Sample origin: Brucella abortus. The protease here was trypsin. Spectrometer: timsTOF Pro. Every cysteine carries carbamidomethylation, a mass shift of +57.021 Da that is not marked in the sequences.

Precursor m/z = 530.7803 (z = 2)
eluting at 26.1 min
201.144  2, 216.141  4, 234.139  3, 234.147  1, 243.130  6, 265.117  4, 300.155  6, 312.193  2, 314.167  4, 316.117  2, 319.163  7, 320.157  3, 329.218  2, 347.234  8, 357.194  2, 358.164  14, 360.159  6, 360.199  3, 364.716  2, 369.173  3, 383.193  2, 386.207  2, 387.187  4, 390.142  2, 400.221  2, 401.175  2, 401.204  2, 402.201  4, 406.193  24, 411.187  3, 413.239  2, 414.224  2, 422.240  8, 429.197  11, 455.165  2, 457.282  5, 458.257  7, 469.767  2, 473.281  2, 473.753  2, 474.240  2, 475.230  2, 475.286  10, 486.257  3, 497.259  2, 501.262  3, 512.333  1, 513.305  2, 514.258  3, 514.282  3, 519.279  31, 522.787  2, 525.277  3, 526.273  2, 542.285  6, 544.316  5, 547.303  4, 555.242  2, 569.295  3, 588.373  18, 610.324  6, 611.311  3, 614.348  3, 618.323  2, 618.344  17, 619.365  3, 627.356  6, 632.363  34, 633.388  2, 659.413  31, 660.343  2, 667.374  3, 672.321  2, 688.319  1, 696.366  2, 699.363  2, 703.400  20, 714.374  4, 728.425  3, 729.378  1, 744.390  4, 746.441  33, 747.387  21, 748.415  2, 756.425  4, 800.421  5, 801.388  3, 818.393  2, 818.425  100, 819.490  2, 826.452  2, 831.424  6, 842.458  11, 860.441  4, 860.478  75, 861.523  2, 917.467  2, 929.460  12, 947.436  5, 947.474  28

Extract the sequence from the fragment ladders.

Precursor at m/z 530.7803 and 2+, hence neutral mass 1059.546 Da.

y ladder, starting at 19.018 for water plus a proton, read from the C-terminus:
y 319.163: +300.145 = a stretch that the mass alone does not identify
y 406.193: +87.030 = S
y 519.279: +113.086 = L/I
y 632.363: +113.084 = L/I
y 703.400: +71.037 = A
y 818.425: +115.025 = D
y 947.474: +129.049 = E
From the end of the y ladder to the whole peptide (MH+): 113.08 = L/I

b series read N-terminus first; origin at a proton (1.007):
b2 243.130: +242.123 = a gap consistent with E + L/I, or K + N
b3 358.164: +115.034 = D
b4 429.197: +71.033 = A
b5 542.285: +113.088 = L/I

Combined: LEDALLS{300.145}. These steps give only the mass of each gap. Each L may be isoleucine.

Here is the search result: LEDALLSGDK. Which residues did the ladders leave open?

GDK accounts for the 300.145 gap (calc. 300.143).
Whole peptide: calculated 1059.545 Da, measured 1059.546.

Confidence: high, 99%
Fragment assignments: 319.163 y3 +GDK | 406.193 y4 +S | 519.279 y5 +L | 632.363 y6 +L | 703.400 y7 +A | 818.425 y8 +D | 947.474 y9 +E | 474.240 y9++ | 243.130 b2 +LE | 358.164 b3 +D | 429.197 b4 +A | 542.285 b5 +L | 501.262 y5-H2O | 614.348 y6-H2O | 800.421 y8-H2O | 801.388 y8-NH3 | 401.204 y8-NH3++ | 929.460 y9-H2O | 411.187 b4-H2O | 300.155 int(DAL) | 316.117 int(EDA) | 413.239 int(DALL)